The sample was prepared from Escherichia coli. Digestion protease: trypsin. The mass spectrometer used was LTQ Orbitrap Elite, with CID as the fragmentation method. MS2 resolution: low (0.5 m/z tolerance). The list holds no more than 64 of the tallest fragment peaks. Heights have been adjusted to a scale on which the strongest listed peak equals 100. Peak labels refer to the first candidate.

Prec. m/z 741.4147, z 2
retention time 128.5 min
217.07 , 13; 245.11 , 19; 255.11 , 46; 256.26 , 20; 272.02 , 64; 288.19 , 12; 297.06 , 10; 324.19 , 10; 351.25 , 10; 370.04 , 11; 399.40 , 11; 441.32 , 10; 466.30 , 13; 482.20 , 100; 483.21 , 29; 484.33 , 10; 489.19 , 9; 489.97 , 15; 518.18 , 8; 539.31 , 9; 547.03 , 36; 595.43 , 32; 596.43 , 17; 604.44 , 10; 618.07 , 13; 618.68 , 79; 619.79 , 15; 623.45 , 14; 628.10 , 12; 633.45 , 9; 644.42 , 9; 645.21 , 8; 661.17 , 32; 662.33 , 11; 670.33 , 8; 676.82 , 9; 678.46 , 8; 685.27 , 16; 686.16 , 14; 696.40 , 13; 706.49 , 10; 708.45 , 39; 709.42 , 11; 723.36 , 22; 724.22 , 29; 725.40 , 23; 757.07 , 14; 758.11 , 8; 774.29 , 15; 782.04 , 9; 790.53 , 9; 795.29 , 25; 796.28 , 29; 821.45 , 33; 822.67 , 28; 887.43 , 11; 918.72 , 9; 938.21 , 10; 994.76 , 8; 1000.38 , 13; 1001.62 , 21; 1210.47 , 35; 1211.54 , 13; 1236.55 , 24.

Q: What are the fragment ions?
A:
- y2 +PR, 272.02
- y4 +PI, 482.20
- y5 +L, 595.43
- y6 +L, 708.45
- y7 +L, 821.45
- y9^2 +DR, 547.03
- y10^2 +D, 604.44
- b5, 661.17
- b6 +L, 774.29
- b7 +L, 887.43
- b8 +L, 1000.38
- b10 +PI, 1210.47
- y4+i, 483.21
- b5+i, 662.33
- y6+i, 709.42
- b10+i, 1211.54

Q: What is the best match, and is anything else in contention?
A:
  (pyro)-QYDDRLLLPIPR, probability 99%

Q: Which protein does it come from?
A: Protein HemY (hemY, P0ACB9), residues 293 to 304.

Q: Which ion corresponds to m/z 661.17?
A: At m/z 661.17 the ion is b5, which denotes the first 5 residues (QYDDR), charge 1+.